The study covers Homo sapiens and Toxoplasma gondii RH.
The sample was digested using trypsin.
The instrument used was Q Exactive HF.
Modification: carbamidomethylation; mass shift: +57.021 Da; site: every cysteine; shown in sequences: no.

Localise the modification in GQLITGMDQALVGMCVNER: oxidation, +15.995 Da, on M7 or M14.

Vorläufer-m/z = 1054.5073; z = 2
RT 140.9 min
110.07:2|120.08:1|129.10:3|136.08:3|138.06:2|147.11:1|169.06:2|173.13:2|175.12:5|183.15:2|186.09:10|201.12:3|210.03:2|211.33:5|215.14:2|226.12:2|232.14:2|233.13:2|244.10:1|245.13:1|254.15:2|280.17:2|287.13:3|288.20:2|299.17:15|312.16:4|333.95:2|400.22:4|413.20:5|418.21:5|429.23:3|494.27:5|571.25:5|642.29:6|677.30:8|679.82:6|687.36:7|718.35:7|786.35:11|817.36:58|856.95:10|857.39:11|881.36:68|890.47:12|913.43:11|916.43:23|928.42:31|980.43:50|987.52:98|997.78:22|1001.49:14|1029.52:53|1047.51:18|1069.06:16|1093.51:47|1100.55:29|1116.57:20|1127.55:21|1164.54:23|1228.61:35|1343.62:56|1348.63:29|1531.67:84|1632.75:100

The site of modification is M14; the peptide is GQLITGMDQALVGM(+15.99)CVNER. A fit to y7 at 881.36, y8 at 980.43 and y9 at 1093.51 is obtained with M14 and not with M7.

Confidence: very high
Ion assignments: 175.12 (y1) | 418.21 (y3) | 677.30 (y5) | 881.36 (y7) | 980.43 (y8) | 1093.51 (y9) | 1164.54 (y10) | 186.09 (b2) | 299.17 (b3) | 287.13 (y2-NH3) | 817.36 (y7-CH4SO) | 916.43 (y8-CH4SO) | 1029.52 (y9-CH4SO) | 1100.55 (y10-CH4SO) | 1228.61 (y11-CH4SO) | 1632.75 (y15-CH4SO) | 169.06 (b2-NH3)